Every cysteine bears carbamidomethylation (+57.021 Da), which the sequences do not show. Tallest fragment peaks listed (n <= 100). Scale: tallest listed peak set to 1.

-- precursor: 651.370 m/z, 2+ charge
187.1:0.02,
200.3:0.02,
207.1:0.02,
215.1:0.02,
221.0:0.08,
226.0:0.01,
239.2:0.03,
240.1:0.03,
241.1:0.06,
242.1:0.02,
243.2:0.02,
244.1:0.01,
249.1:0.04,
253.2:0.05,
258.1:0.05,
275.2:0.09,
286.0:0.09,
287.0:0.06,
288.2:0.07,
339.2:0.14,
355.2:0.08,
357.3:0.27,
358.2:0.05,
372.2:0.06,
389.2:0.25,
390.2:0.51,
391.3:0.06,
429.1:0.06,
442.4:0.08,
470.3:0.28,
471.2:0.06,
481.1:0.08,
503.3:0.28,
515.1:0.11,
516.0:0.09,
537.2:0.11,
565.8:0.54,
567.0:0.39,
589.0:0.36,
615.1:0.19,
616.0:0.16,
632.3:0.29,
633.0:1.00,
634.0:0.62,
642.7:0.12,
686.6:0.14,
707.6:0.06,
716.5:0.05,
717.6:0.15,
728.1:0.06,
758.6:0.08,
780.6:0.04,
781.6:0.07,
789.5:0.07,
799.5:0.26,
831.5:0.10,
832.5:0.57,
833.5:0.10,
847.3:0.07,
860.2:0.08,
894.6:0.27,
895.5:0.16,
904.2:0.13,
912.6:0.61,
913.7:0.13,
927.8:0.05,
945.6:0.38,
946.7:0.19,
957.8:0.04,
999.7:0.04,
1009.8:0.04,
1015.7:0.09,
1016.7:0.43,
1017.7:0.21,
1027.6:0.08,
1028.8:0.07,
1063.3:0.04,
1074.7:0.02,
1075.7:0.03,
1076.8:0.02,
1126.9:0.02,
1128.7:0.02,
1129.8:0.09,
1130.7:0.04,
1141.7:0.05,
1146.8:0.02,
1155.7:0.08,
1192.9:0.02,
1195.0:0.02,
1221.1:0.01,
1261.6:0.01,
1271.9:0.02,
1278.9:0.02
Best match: TAIAIDTILN[Deamidated]QK
Assignment confidence: near certain
Lower-ranked matches: nothing close
PTMs: deamidation on N10 | Backbone bonds with an ion: 10 of 11
Assigned peaks:
- 275.2: y2
- 286.0: b3
- 339.2: b4-H2O
- 357.3: b4
- 358.2: b4 13C
- 372.2: y3-H2O
- 390.2: y3
- 391.3: y3 13C
- 442.4: a5
- 470.3: b5
- 471.2: b5 13C
- 503.3: y4
- 565.8: y10²⁺
- 642.7: p-H2O²⁺
- 686.6: b7
- 717.6: y6
- 781.6: b8-H2O
- 799.5: b8
- 832.5: y7
- 833.5: y7 13C
- 894.6: b9-H2O
- 895.5: b9-H2O 13C
- 912.6: b9
- 913.7: b9 13C
- 945.6: y8
- 946.7: y8 13C
- 1009.8: b10-H2O
- 1016.7: y9
- 1017.7: y9 13C
- 1027.6: b10
- 1129.8: y10
- 1130.7: y10 13C
- 1155.7: b11

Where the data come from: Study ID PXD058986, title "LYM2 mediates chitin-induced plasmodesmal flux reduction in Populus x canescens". The sample analysed here came from Populus tremula x Populus alba. Proteins were subjected to digestion with trypsin. Mass spectrometer: LTQ Orbitrap Velos. Fragments were measured at unit resolution, so match them within 0.5 m/z.